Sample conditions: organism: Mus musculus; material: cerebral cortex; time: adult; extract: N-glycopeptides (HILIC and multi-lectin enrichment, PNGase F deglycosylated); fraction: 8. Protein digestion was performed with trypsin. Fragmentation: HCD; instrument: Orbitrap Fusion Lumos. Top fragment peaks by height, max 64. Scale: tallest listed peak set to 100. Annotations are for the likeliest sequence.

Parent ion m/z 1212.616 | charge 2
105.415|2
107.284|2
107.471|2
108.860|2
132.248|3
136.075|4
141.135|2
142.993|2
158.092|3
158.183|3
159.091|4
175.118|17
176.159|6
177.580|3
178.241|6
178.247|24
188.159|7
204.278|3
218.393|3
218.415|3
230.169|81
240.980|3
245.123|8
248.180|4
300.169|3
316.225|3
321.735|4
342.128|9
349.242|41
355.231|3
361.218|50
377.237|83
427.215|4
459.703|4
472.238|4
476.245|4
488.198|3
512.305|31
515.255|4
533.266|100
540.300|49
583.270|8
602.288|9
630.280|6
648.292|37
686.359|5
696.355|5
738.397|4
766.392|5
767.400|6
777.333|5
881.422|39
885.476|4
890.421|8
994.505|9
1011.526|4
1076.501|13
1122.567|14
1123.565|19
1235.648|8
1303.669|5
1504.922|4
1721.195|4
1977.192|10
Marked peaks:
m/z 136.075: immonium Y
m/z 158.092: y1-NH3
m/z 159.091: immonium W
m/z 175.118: y1
m/z 230.169: tag ion
m/z 245.123: y2-NH3
m/z 300.169: int IW
m/z 342.128: int PED
m/z 349.242: a1
m/z 355.231: int LQL
m/z 361.218: y3
m/z 377.237: b1
m/z 476.245: y4
m/z 512.305: a2
m/z 515.255: y5-H2O
m/z 533.266: y5
m/z 540.300: b2
m/z 583.270: int PEDLQ
m/z 630.280: y6-H2O
m/z 648.292: y6
m/z 696.355: int PEDLQL
m/z 738.397: a4
m/z 766.392: b4
m/z 777.333: y7
m/z 881.422: b5
m/z 890.421: y8
m/z 994.505: b6
m/z 1076.501: y9
m/z 1122.567: b7
m/z 1123.565: b7 13C
m/z 1235.648: b8
Suggested sequence: (+229.16)-FYPEDLQLIWLEN(+0.98)GN(+0.98)VSR
Confidence: very high, 99%
Chemical formula: C109[13C]4H167N24[15N]O34 | Calculated mass: 2423.2212 Da | Share of listed intensity explained: 82% | Backbone bonds with an ion: 15 of 17